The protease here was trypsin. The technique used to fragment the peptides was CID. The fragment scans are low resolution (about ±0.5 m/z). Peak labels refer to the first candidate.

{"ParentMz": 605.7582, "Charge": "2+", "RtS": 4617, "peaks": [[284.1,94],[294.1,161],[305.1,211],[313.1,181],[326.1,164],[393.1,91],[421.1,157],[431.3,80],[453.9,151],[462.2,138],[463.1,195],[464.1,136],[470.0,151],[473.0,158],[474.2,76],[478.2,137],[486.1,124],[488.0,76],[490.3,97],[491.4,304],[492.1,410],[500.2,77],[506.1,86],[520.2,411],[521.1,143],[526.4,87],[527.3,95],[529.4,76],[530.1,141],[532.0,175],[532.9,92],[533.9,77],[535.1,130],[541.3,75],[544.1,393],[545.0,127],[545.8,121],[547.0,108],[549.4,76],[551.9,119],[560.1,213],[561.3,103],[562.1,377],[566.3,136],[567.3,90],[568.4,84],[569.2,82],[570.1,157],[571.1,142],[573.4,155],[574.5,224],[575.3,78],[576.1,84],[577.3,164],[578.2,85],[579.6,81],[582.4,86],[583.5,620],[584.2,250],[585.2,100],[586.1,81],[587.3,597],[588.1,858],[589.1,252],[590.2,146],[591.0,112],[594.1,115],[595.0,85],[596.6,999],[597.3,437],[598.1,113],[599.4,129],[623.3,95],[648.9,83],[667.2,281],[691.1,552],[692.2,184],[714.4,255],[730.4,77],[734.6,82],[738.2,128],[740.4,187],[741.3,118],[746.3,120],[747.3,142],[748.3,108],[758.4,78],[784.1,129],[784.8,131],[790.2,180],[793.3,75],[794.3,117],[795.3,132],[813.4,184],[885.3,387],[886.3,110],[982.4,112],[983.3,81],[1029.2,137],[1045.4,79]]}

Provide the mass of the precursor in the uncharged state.
M = (m/z − 1.00728) × 2 = 1209.502 Da.

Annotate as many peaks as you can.
326.1: y3, 473.0: y4, 544.1: y5, 691.1: y6, 790.2: y7, 421.1: b4, 520.2: b5, 667.2: b6, 738.2: b7, 885.3: b8, 393.1: a4, 596.6: p-H2O²⁺, 521.1: b5+i, 545.0: y5+i, 692.2: y6+i, 886.3: b8+i

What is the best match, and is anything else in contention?
ADAYVM(ox)AFGSY (0.99)

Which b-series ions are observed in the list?
b4, b5, b6, b7 and b8.

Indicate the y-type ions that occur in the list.
y3, y4, y5, y6 and y7.

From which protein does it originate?
D-amino acid dehydrogenase (dadA, P0A6J7), residues 246 to 256.